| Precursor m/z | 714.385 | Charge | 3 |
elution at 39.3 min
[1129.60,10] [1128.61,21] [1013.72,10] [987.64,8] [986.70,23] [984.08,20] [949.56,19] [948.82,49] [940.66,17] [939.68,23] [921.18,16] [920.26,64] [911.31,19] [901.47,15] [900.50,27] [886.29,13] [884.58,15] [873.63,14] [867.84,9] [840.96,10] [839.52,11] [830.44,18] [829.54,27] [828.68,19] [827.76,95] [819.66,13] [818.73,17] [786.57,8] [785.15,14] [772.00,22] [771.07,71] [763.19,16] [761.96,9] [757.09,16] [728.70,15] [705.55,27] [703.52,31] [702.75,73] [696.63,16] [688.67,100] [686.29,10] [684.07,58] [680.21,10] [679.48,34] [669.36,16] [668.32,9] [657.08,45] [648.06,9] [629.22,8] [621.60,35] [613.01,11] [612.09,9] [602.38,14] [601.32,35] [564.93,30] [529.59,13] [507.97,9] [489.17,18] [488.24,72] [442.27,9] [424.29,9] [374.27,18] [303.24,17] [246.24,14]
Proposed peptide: QVLTMLAENGALADLLNAGAR
Confidence in the match: very high, 99%
Alternative assignments: none found
Modifications: none
Theoretical neutral mass: 2140.1310 Da
Share of listed intensity explained: 58%
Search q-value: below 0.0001
Measured neutral mass: 2140.133 Da
Order not fixed by the main ion series: Q1-T4, A7-G10, D14-L15
Peak identities:
[1129.60,10][b11 isotope] [1128.61,21][b11] [1013.72,10][y10] [987.64,8][?] [986.70,23][?] [984.08,20][b20++] [949.56,19][?] [948.82,49][b19++] [940.66,17][?] [939.68,23][b19-H2O++] [921.18,16][?] [920.26,64][b18++] [911.31,19][?] [901.47,15][y9 isotope] [900.50,27][y9] [886.29,13][?] [884.58,15][b17++] [873.63,14][?] [867.84,9][?] [840.96,10][?] [839.52,11][?] [830.44,18][y8 isotope] [829.54,27][y8] [828.68,19][?] [827.76,95][b16++] [819.66,13][?] [818.73,17][?] [786.57,8][?] [785.15,14][y16++] [772.00,22][?] [771.07,71][b15++] [763.19,16][?] [761.96,9][b15-H2O++] [757.09,16][?] [728.70,15][y15++] [705.55,27][b14-H2O++] [703.52,31][?] [702.75,73][?] [696.63,16][?] [688.67,100][?] [686.29,10][?] [684.07,58][?] [680.21,10][?] [679.48,34][?] [669.36,16][b6-NH3] [668.32,9][?] [657.08,45][b13++] [648.06,9][b13-H2O++] [629.22,8][?] [621.60,35][b12++] [613.01,11][?] [612.09,9][?] [602.38,14][y6 isotope] [601.32,35][y6] [564.93,30][b11++] [529.59,13][b10++] [507.97,9][?] [489.17,18][y5 isotope] [488.24,72][y5] [442.27,9][b4] [424.29,9][b4-H2O] [374.27,18][y4] [303.24,17][y3] [246.24,14][y2]

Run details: Organism(s): Eubacterium limosum. Experimental condition: strain: ATCC 8486; material: cells; medium: defined medium with 50 mM proline betaine; treatment: growth substrate proline betaine. Enzymatic digestion was performed using trypsin. The instrument was Orbitrap Fusion. Fragment tolerance: 0.5 m/z.